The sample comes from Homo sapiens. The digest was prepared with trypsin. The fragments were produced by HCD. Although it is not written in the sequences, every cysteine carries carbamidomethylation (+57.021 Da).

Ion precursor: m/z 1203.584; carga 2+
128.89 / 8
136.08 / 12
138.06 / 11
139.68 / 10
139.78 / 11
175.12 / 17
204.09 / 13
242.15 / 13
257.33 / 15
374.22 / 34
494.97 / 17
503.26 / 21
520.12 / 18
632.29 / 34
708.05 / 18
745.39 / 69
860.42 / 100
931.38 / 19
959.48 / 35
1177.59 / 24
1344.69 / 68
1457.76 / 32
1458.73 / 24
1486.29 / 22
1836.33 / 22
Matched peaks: 175.12: y1+ +R, 374.22: y3+ +AQ, 503.26: y4+ +E, 632.29: y5+ +E, 745.39: y6+ +I, 860.42: y7+ +D, 959.48: y8+ +V, 1344.69: y12+, 1457.76: y13+ +I, 242.15: b2+ +LQ, 931.38: b8-NH3+, 136.08: imm. Y
ID: LQNAENDYINASLVDIEEAQR isolated at M+1
Conf.: 0.75
Next best: LQNAEN[Deamidated]DYINASLVDIEEAQR, 0.05; LQN[Deamidated]AENDYINASLVDIEEAQR, 0.05
Protein's organism: Homo sapiens
Neutral mass: 2405.153 Da (M+1 peak)